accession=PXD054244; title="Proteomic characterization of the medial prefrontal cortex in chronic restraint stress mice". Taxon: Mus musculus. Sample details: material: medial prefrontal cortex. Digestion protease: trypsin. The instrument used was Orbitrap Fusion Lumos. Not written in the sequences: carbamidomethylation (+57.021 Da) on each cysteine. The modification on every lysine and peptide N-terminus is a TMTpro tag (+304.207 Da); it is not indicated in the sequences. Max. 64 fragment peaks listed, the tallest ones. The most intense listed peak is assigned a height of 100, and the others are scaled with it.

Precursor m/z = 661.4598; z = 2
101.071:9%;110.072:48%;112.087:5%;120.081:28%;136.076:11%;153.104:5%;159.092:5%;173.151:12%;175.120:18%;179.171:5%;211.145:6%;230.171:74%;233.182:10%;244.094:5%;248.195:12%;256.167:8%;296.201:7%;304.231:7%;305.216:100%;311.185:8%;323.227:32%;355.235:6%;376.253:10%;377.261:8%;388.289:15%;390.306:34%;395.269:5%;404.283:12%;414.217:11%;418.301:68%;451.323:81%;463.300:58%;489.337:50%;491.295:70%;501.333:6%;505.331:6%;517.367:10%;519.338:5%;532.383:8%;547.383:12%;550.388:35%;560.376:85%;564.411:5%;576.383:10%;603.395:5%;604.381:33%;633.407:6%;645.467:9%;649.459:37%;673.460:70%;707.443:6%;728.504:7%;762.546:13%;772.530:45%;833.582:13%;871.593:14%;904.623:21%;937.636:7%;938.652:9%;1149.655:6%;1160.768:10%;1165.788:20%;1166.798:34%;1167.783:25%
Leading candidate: IAAIVVK
Posterior probability: 0.99
Modifications: only the fixed ones; Calculated monoisotopic mass: 1320.8990 Da; Error: +4.6 ppm; Explained intensity: 49%; Bonds covered: 6 of 6; Organism: Mus musculus; Residues whose order the peaks leave open: none
Assignments:
101.071:9% "n/a";110.072:48% "n/a";112.087:5% "n/a";120.081:28% "n/a";136.076:11% "n/a";153.104:5% "n/a";159.092:5% "n/a";173.151:12% "n/a";175.120:18% "n/a";179.171:5% "n/a";211.145:6% "n/a";230.171:74% "n/a";233.182:10% "n/a";244.094:5% "n/a";248.195:12% "n/a";256.167:8% "internal-AAI";296.201:7% "n/a";304.231:7% "n/a";305.216:100% "tag ion";311.185:8% "n/a";323.227:32% "n/a";355.235:6% "internal-AAIV";376.253:10% "n/a";377.261:8% "n/a";388.289:15% "n/a";390.306:34% "a(1)";395.269:5% "n/a";404.283:12% "n/a";414.217:11% "n/a";418.301:68% "b(1)";451.323:81% "y(1)";463.300:58% "n/a";489.337:50% "b(2)";491.295:70% "n/a";501.333:6% "n/a";505.331:6% "n/a";517.367:10% "n/a";519.338:5% "n/a";532.383:8% "a(3)";547.383:12% "n/a";550.388:35% "y(2)";560.376:85% "b(3)";564.411:5% "n/a";576.383:10% "n/a";603.395:5% "n/a";604.381:33% "n/a";633.407:6% "n/a";645.467:9% "a(4)";649.459:37% "y(3)";673.460:70% "b(4)";707.443:6% "n/a";728.504:7% "n/a";762.546:13% "y(4)";772.530:45% "b(5)";833.582:13% "y(5)";871.593:14% "b(6)";904.623:21% "y(6)";937.636:7% "n/a";938.652:9% "n/a";1149.655:6% "n/a";1160.768:10% "n/a";1165.788:20% "n/a";1166.798:34% "n/a";1167.783:25% "n/a"